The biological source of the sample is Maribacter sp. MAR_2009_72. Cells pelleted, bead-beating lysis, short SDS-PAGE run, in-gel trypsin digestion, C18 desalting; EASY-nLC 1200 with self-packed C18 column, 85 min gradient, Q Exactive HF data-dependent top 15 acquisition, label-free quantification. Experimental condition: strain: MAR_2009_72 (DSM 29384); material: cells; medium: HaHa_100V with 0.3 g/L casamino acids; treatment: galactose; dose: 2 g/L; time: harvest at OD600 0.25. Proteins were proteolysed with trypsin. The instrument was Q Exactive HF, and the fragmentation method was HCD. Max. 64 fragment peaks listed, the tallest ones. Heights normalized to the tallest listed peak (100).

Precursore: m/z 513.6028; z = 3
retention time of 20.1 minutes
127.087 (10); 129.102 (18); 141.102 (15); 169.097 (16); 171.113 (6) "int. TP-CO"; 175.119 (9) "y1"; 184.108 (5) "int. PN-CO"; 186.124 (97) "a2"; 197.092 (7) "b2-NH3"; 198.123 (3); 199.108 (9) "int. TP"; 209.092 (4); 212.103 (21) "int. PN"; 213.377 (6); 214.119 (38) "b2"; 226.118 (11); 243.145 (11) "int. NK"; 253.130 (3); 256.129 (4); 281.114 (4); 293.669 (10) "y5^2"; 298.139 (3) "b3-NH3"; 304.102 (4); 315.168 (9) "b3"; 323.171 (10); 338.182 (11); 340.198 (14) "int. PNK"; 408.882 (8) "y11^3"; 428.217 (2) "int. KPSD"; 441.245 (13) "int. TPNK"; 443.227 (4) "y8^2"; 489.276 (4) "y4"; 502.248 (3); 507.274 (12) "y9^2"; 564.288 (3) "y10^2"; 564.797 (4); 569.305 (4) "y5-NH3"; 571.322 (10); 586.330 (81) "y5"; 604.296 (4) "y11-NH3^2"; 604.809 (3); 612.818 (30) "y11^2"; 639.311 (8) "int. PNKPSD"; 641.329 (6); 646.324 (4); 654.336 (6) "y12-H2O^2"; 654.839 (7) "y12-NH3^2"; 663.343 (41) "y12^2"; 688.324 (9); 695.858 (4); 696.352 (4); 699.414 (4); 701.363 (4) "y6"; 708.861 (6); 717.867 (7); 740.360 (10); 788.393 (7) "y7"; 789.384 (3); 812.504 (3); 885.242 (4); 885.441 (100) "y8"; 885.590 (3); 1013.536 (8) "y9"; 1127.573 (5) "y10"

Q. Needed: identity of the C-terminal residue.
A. That is arginine (R).

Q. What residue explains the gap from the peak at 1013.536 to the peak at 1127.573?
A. Gap: 114.037 | Match: asparagine (N) | Residue mass: 114.043

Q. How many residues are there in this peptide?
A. Peptide length = 14 residues.

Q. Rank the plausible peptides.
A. NVTPNKPSDPNSIR [0.99]